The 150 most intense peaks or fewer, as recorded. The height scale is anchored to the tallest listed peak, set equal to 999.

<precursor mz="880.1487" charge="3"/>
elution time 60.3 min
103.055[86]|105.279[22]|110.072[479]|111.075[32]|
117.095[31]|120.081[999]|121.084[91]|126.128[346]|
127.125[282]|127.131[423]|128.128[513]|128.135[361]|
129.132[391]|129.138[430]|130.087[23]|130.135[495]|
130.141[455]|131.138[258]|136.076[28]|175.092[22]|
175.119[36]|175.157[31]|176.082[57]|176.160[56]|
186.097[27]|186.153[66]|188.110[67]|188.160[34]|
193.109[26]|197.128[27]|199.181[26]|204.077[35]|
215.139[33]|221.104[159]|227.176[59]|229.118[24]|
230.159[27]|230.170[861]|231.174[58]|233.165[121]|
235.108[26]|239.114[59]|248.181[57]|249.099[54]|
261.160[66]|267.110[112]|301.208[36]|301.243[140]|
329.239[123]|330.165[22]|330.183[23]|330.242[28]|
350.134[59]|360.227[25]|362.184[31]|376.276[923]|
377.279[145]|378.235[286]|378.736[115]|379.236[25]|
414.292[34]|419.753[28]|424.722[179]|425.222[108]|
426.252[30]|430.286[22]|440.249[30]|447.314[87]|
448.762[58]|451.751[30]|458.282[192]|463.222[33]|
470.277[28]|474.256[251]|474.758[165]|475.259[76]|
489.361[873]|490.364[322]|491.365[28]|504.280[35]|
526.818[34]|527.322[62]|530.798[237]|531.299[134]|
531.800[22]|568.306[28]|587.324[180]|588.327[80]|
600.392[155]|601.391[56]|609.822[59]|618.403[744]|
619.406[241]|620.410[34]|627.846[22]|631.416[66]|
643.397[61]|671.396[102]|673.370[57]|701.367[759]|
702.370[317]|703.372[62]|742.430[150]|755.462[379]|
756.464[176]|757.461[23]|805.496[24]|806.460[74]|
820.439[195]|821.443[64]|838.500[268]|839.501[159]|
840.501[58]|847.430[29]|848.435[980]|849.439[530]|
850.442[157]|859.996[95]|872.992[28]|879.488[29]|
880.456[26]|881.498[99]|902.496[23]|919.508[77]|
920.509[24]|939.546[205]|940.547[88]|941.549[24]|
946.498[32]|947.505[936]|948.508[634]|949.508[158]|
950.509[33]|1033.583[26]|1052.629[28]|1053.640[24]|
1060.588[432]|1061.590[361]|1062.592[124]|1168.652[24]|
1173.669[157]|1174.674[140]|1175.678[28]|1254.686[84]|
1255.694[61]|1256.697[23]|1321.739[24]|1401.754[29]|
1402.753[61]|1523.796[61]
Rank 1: (tmt)-VEENFVILFSDLTM(ox)HELK(tmt) (confidence 99%)
Modifications: a TMT 6/10/11-plex tag on the N-terminus, oxidation on M14 and a TMT 6/10/11-plex tag on K18
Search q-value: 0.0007
Organism: Mus musculus
Measured neutral mass: 2637.424 Da
Assigned peaks: 376.276 -> y1, 489.361 -> y2, 618.403 -> y3, 755.462 -> y4, 378.235 -> y4(2+), 902.496 -> y5, 451.751 -> y5(2+), 329.239 -> b1, 458.282 -> b2, 587.324 -> b3, 701.367 -> b4, 848.435 -> b5, 947.505 -> b6, 1060.588 -> b7, 1173.669 -> b8, 600.392 -> y3-H2O, 838.500 -> y5-CH4SO, 419.753 -> y5-CH4SO(2+), 939.546 -> y6-CH4SO, 1052.629 -> y7-CH4SO, 1254.686 -> y9-CH4SO, 1401.754 -> y10-CH4SO, 301.243 -> a1, 430.286 -> a2, 673.370 -> a4, 820.439 -> a5, 919.508 -> a6, 197.128 -> int. LT-H2O, 199.181 -> int. IL-CO, 215.139 -> int. LT, 227.176 -> int. IL, 229.118 -> int. DL, 233.165 -> int. LF-CO, 235.108 -> int. FS, 239.114 -> int. HE-CO, 249.099 -> int. HE-H2O, 261.160 -> int. LF, 267.110 -> int. HE, 330.165 -> int. DLT, 350.134 -> int. FSD, 360.227 -> int. FVI, 463.222 -> int. LFSD, 110.072 -> imm(H), 120.081 -> imm(F), 230.170 -> tag ion, 126.128 -> reporter ion, 127.125 -> reporter ion, 127.131 -> reporter ion, 128.128 -> reporter ion, 128.135 -> reporter ion, 129.132 -> reporter ion, 129.138 -> reporter ion, 130.135 -> reporter ion, 130.141 -> reporter ion, 131.138 -> reporter ion, 111.075 -> imm(H)+i, 121.084 -> imm(F)+i, 231.174 -> tag ion+i, 330.242 -> b1+i, 377.279 -> y1+i, 378.736 -> y4(2+)+i, 379.236 -> y4(2+)+2i, 490.364 -> y2+i, 491.365 -> y2+2i, 588.327 -> b3+i, 601.391 -> y3-H2O+i, 619.406 -> y3+i, 620.410 -> y3+2i, 702.370 -> b4+i, 703.372 -> b4+2i, 756.464 -> y4+i, 757.461 -> y4+2i, 821.443 -> a5+i, 839.501 -> y5-CH4SO+i, 840.501 -> y5-CH4SO+2i, 849.439 -> b5+i, 850.442 -> b5+2i, 920.509 -> a6+i, 940.547 -> y6-CH4SO+i, 941.549 -> y6-CH4SO+2i, 948.508 -> b6+i, 949.508 -> b6+2i, 950.509 -> b6+3i, 1053.640 -> y7-CH4SO+i, 1061.590 -> b7+i, 1062.592 -> b7+2i, 1174.674 -> b8+i, 1175.678 -> b8+2i, 1255.694 -> y9-CH4SO+i, 1256.697 -> y9-CH4SO+2i

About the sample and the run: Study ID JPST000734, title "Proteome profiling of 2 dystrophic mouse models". Sampled organism(s): Mus musculus. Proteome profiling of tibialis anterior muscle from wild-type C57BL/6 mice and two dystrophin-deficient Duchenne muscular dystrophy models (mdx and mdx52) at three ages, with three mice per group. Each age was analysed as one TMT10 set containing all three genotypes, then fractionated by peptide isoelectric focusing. Conditions of this sample: strain: C57BL/6 background; material: tibialis anterior muscle; health: mixed: healthy and Duchenne muscular dystrophy models; time: 80 weeks of age; multiplexed genotypes: wild type, mdx, mdx52 (3 mice each); fraction: IEF fraction 39. Peptides were produced with trypsin as the protease. Precursors were fragmented using HCD; instrument: Q Exactive.